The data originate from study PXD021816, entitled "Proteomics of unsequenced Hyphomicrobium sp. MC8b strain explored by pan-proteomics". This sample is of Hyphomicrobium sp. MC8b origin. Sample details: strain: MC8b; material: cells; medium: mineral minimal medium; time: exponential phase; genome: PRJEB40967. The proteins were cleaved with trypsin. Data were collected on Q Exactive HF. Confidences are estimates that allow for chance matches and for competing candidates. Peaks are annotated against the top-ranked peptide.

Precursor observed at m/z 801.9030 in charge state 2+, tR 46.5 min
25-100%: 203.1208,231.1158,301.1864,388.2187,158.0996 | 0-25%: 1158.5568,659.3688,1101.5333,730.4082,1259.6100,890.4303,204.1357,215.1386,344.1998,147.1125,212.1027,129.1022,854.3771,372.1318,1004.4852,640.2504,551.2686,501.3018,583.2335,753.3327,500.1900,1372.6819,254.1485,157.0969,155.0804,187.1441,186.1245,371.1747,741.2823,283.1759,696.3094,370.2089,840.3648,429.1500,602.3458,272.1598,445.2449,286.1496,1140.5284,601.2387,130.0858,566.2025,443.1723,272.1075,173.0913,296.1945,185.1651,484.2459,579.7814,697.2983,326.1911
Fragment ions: 129.1022 -> y1-H2O, 130.0858 -> y1-NH3, 147.1125 -> y1, 155.0804 -> internal GP, 186.1245 -> y2-H2O, 187.1441 -> internal LT-CO, 203.1208 -> a2, 204.1357 -> y2, 212.1027 -> internal PN, 215.1386 -> internal LT, 231.1158 -> b2, 254.1485 -> internal LTG-H2O, 272.1598 -> internal LTG, 283.1759 -> y3-H2O, 301.1864 -> y3, 326.1911 -> b3-H2O, 344.1998 -> b3, 370.2089 -> y4-H2O, 372.1318 -> internal PNC[Carbamidomethyl], 388.2187 -> y4, 443.1723 -> internal PNC[Carbamidomethyl]A, 445.2449 -> b4, 500.1900 -> internal PNC[Carbamidomethyl]AG, 501.3018 -> y5, 551.2686 -> y11++, 579.7814 -> y12++, 601.2387 -> internal PNC[Carbamidomethyl]AGT, 602.3458 -> y6, 659.3688 -> y7, 730.4082 -> y8, 890.4303 -> y9, 1004.4852 -> y10, 1101.5333 -> y11, 1158.5568 -> y12, 1259.6100 -> y13, 1372.6819 -> y14
Peptide call: MVLTGPNC[Carbamidomethyl]AGTISPGK
Confidence: 0.99
PTMs: carbamidomethylation on C8 | Monoisotopic mass: 1601.7905 Da | Mass error: +0.6 ppm | Share of listed intensity explained: 85% | Precursor neutral mass: 1601.791 Da | Order taken from the database: M1-V2